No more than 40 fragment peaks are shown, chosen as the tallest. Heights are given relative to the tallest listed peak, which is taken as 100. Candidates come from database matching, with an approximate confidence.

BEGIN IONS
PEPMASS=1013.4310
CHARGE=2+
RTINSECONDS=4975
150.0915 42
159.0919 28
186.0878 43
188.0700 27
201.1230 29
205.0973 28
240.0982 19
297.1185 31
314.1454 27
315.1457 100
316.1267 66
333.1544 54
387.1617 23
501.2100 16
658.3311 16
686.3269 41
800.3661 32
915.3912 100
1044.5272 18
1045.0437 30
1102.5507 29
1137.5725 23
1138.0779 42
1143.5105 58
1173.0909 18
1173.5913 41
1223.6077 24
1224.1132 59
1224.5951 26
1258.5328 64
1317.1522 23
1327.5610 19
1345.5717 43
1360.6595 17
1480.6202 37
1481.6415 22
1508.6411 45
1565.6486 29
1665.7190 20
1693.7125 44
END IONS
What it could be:
* DDRWINDVEDSYGQQW	0.99
Mods: none
Chemical formula: C88H120N24O32
Monoisotopic mass: 2024.8500 Da
Error: -1.3 ppm
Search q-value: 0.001
Source protein: Sodium/potassium-transporting ATPase subunit alpha-1 (ATP1A1, P05023)
Position in protein: 891-906
Species: Homo sapiens
Observed mass: 2024.847 Da
Matched peaks:
y1+ +W: 205.0973
y2+ +Q: 333.1544
b3+ +DDR: 387.1617
b5+ +WI: 686.3269
b6+ +N: 800.3661
b7+ +D: 915.3912
b9+ +VE: 1143.5105
b10+ +D: 1258.5328
b11+ +S: 1345.5717
b12+ +Y: 1508.6411
b13+ +G: 1565.6486
b14+ +Q: 1693.7125
y2-H2O+: 315.1457
y2-NH3+: 316.1267
y4-NH3+: 501.2100
b11-H2O+: 1327.5610
a5+: 658.3311
a14+: 1665.7190
internal GQ: 186.0878
internal GQQ: 314.1454
immonium W: 159.0919

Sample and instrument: Sample species: Homo sapiens. The experiment did not involve protease digestion of the sample. Note that the data were acquired on Q Exactive with HCD fragmentation.